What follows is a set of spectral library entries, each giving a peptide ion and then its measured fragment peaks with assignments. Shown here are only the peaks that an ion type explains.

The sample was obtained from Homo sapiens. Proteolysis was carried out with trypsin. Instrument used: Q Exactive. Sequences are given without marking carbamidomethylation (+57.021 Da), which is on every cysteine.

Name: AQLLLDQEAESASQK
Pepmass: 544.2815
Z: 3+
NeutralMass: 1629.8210
x: [147.112, 173.091, 183.076, 200.102, 258.144, 313.186, 362.203, 373.133, 426.269, 433.239, 520.271, 539.353, 631.303, 649.313, 720.350, 849.389, 911.477]
abundance: [31, 28, 43, 95, 16, 100, 43, 14, 42, 25, 87, 19, 20, 70, 81, 31, 13]
label: ["y1", "y3-NH3^2", "b2-NH3", "b2", "y2-NH3", "b3", "y3", "int. DQE", "b4", "y4", "y5", "b5", "y6-H2O", "y6", "y7", "y8", "b8"]
Confidence in the match: near certain